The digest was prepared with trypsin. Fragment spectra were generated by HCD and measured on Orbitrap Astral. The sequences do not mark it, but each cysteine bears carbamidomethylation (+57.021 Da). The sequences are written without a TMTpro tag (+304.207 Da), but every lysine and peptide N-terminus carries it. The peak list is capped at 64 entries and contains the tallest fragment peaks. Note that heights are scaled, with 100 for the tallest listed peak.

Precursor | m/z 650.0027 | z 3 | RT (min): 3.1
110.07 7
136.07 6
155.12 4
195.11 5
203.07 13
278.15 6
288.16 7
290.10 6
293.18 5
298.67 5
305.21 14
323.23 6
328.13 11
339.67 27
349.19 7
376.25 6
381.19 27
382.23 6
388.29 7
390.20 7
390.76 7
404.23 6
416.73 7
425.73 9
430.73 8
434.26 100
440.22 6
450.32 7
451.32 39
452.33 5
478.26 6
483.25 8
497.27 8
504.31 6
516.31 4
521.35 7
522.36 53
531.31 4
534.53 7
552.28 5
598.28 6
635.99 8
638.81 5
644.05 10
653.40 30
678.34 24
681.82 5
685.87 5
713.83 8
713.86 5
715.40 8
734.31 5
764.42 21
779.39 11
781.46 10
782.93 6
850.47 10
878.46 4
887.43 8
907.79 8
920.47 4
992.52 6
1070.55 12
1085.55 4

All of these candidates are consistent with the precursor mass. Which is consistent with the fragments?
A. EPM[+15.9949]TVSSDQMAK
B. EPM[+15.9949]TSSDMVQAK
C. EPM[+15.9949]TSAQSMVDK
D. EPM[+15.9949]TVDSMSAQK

Result: A, EPM[+15.9949]TVSSDQMAK. b and y ions matched in the spectrum: 10 for A, 6 for B, 5 for C and 8 for D.

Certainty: 99%
Annotated peaks:
451.32  y1+
522.36  y2+
653.40  y3+
781.46  y4+
1070.55  y7+
434.26  b1+
531.31  b2+
678.34  b3+
779.39  b4+
878.46  b5+
764.42  y4-NH3+
715.40  b4-CH4SO+
850.47  a5+
203.07  internal SD
288.16  internal TVS
290.10  internal SSD
305.21  tag ion